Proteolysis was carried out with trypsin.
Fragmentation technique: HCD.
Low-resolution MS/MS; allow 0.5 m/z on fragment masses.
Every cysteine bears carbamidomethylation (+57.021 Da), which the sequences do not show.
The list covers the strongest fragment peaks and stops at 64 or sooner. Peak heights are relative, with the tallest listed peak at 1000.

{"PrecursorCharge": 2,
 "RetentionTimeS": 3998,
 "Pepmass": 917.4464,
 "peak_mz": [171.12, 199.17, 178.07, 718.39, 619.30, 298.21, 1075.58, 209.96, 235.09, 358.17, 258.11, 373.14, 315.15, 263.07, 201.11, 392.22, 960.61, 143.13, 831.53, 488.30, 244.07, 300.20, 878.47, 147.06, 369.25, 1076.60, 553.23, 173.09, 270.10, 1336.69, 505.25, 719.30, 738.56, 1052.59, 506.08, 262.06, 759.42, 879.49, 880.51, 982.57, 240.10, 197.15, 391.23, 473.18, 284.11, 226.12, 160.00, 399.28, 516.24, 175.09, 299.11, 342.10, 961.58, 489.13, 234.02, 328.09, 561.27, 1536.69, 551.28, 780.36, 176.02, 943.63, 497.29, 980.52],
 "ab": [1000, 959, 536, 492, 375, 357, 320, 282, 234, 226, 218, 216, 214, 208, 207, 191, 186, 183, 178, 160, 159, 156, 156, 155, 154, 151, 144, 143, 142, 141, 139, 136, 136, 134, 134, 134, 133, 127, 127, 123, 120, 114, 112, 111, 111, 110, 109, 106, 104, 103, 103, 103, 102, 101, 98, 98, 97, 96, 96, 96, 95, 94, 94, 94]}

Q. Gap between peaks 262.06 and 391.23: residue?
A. The gap equals 129.17 and corresponds to glutamate (E), which has a residue mass of 129.04.

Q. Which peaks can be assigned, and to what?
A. y1 +K (147.06), y2 +D (262.06), y3 +E (391.23), y4 +N (505.25), y5 +N (619.30), y6 +V (718.39), y7 +I (831.53), y8 +E (960.61), y9 +D (1075.58), y11 +NF (1336.69), y13 +AE (1536.69), b2 +VV (199.17), b3 +V (298.21), b4 +A (369.25), b7 +ENF (759.42), y4-NH3 (488.30), a2 (171.12), y6 iso1 (719.30), y8 iso1 (961.58), y9 iso1 (1076.60)

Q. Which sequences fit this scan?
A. VVVAENFDEIVNNEDK (confident)

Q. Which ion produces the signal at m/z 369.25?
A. The peak at m/z 369.25 is the ion b4, which here means the first 4 residues (VVVA), charge 1+.